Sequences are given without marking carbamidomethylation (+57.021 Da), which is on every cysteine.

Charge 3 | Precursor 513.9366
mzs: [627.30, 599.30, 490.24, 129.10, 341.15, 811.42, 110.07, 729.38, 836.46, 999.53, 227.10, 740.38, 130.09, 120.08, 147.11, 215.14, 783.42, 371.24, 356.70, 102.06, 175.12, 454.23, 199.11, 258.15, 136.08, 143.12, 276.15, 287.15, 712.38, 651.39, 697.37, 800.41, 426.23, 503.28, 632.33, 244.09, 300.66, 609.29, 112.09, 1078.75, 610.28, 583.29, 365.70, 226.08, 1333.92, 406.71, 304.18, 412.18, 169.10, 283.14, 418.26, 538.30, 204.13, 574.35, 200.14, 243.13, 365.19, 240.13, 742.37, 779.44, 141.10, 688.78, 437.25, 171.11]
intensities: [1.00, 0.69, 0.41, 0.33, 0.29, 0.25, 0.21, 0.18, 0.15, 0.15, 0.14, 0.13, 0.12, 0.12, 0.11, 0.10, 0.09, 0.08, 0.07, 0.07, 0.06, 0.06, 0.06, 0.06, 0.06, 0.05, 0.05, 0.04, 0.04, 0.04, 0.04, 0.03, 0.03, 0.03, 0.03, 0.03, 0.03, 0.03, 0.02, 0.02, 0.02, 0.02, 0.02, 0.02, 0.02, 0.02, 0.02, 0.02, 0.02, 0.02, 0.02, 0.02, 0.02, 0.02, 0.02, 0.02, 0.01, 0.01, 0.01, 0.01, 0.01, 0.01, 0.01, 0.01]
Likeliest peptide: FRADHLAPENLEK (confidence 99%)
Chemical formula: C68H106N20O21
Calculated monoisotopic mass: 1538.7841 Da
Error: +2.5 ppm
Matched intensity: 82%
Backbone bonds with an ion: 10 of 12
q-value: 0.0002
What each peak is: [(102.06, "imm E"), (110.07, "imm H"), (120.08, "imm F"), (129.10, "y(1)-H2O+"), (130.09, "y(1)-NH3+"), (141.10, "internal-AP-CO"), (147.11, "y(1)+"), (169.10, "internal-AP"), (199.11, "internal-PE-CO"), (215.14, "internal-LE-CO"), (226.08, "internal-EN-H2O"), (227.10, "internal-PE"), (243.13, "internal-LE"), (244.09, "internal-EN"), (258.15, "y(2)-H2O+"), (276.15, "y(2)+"), (287.15, "b(2)-NH3+"), (304.18, "b(2)+"), (341.15, "internal-PEN"), (365.19, "y(6)++"), (412.18, "internal-APEN"), (454.23, "internal-PENL"), (490.24, "b(4)+"), (503.28, "y(4)+"), (583.29, "y(10)++"), (599.30, "a(5)+"), (609.29, "b(5)-H2O+"), (610.28, "b(5)-NH3+"), (627.30, "b(5)+"), (632.33, "y(5)+"), (712.38, "a(6)+"), (729.38, "y(6)+"), (740.38, "b(6)+"), (783.42, "a(7)+"), (800.41, "y(7)+"), (811.42, "b(7)+")]

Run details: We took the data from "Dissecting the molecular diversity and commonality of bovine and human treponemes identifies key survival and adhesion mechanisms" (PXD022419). Recorded for this sample: organism: Treponema pedis; material: cell pellet. Protein cleavage by trypsin. Data were collected on Q Exactive.